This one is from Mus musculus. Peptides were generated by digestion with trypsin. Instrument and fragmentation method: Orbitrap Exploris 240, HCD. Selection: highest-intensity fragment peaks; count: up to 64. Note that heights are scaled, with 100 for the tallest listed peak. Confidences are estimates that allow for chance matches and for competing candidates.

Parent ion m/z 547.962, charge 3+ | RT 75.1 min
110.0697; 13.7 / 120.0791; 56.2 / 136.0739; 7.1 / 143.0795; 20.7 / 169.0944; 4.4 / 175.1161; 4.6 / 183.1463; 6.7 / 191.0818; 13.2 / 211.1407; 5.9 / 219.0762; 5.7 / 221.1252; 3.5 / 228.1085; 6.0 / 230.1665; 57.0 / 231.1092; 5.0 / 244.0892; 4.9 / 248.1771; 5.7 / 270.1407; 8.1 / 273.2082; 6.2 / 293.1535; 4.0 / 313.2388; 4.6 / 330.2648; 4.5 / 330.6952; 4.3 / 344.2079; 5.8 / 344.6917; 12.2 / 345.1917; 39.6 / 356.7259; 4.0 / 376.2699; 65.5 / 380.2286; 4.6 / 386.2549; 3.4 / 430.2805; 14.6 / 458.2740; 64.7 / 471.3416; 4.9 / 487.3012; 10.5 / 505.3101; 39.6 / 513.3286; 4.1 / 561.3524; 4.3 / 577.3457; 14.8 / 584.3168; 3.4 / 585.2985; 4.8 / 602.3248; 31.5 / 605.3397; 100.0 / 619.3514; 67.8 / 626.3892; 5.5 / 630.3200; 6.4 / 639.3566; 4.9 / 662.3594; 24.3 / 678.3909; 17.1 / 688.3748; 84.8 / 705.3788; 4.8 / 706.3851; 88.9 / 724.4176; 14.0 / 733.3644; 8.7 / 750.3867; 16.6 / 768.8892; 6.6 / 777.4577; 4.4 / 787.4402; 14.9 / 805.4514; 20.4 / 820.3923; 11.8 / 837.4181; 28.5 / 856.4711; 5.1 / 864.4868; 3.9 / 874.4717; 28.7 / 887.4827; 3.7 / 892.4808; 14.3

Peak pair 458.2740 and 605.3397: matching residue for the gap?
Gap: 147.0657 | Match: phenylalanine (F) | Residue mass: 147.0684

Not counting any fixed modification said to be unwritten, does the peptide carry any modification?
Yes. To report: a TMT 6/10/11-plex tag on the N-terminus and a TMT 6/10/11-plex tag on K10.

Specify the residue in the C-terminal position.
Lysine, i.e. K.

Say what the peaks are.
376.2699 -> y(1), 505.3101 -> y(2), 619.3514 -> y(3), 750.3867 -> y(4), 837.4181 -> y(5), 345.1917 -> b(1), 458.2740 -> b(2), 605.3397 -> b(3), 706.3851 -> b(4), 805.4514 -> b(5), 892.4808 -> b(6), 487.3012 -> y(2)-H2O, 602.3248 -> y(3)-NH3, 733.3644 -> y(4)-NH3, 820.3923 -> y(5)-NH3, 688.3748 -> b(4)-H2O, 787.4402 -> b(5)-H2O, 874.4717 -> b(6)-H2O, 430.2805 -> a(2), 577.3457 -> a(3), 678.3909 -> a(4), 777.4577 -> a(5), 864.4868 -> a(6), 191.0818 -> internal SM-CO, 219.0762 -> internal SM, 244.0892 -> internal NE, 120.0791 -> immonium F, 230.1665 -> tag ion

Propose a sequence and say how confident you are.
[TMT6plex]-DIFTVSMNEK[TMT6plex]
Confidence: confident, 99%

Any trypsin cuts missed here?
The peptide contains none.